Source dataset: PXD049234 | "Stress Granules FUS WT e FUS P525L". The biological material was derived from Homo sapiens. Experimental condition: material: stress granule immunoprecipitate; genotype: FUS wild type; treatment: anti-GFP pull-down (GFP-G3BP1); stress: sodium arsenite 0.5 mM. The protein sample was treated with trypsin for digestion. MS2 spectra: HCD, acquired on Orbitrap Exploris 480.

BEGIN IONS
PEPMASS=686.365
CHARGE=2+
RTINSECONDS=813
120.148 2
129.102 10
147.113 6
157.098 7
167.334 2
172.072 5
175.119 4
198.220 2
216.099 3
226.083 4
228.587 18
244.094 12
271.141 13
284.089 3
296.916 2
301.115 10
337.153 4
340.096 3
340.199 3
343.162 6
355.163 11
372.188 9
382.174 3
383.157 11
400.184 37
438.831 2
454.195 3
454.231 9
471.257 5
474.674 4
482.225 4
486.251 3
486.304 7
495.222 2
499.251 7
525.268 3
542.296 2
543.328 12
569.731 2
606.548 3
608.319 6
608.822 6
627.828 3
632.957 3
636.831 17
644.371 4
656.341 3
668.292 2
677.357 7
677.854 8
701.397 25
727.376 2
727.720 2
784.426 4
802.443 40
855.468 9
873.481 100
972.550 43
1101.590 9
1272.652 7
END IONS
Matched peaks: 147.113 [y1 +K], 486.304 [y4 +PNK], 543.328 [y5 +G], 644.371 [y6 +T], 701.397 [y7 +G], 802.443 [y8 +T], 873.481 [y9 +A], 972.550 [y10 +V], 1101.590 [y11 +E], 608.319 [y12^2 +N], 1272.652 [y13 +G], 636.831 [y13^2], 157.098 [b2 +VG], 271.141 [b3 +N], 400.184 [b4 +E], 499.251 [b5 +V], 784.426 [y8-H2O], 855.468 [y9-H2O], 542.296 [y11-H2O^2], 627.828 [y13-H2O^2], 382.174 [b4-H2O], 383.157 [b4-NH3], 482.225 [b5-NH3], 129.102 [a2], 372.188 [a4], 471.257 [a5], 677.357 [parent-H2O^2], 677.854 [parent-NH3^2], 172.072 [GN internal], 216.099 [GTG internal], 226.083 [NE-H2O internal], 244.094 [NE internal], 301.115 [GNE internal], 340.199 [PNK internal], 343.162 [NEV internal], 608.822 [y12^2 M+1]
Candidates:
  VGNEVATGTGPNKK [0.99]
Modifications: none
Calculated mass: 1370.7154 Da
Share of listed intensity explained: 83%
Bonds covered: 11 of 13
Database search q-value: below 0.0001
From protein: Double-stranded RNA-binding protein Staufen homolog 2 (STAU2, Q9NUL3)
Protein positions: 346-359
Stretches of unproven order: P11-K13